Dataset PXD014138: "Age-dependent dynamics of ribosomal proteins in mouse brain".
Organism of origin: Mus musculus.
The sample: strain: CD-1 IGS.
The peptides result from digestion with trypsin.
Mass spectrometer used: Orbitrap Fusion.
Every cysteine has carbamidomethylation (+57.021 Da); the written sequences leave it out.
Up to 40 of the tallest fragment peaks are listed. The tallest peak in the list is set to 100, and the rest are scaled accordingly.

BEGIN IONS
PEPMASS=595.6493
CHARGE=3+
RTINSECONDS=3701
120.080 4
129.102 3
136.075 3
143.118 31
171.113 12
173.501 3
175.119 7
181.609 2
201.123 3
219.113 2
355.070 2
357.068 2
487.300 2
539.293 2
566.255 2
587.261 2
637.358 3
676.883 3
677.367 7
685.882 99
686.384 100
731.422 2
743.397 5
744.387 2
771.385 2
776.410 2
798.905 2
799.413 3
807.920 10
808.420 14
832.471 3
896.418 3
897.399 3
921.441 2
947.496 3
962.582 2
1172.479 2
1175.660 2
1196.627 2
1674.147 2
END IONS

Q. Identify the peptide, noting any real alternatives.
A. AVEDPGIRDTMLQALR
ID confidence: firm, 99%
Lower-ranked matches: none found

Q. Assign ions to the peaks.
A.
- 143.118: a(2)
- 171.113: b(2)
- 175.119: y(1)
- 487.300: y(4)
- 539.293: PGIRD internal
- 637.358: y(11)²⁺
- 676.883: y(12)-H2O²⁺
- 677.367: y(12)-NH3²⁺
- 685.882: y(12)²⁺
- 686.384: y(12)²⁺+i
- 731.422: y(6)
- 743.397: y(13)²⁺
- 798.905: y(14)-H2O²⁺
- 799.413: y(14)-NH3²⁺
- 807.920: y(14)²⁺
- 808.420: y(14)²⁺+i
- 832.471: y(7)
- 947.496: y(8)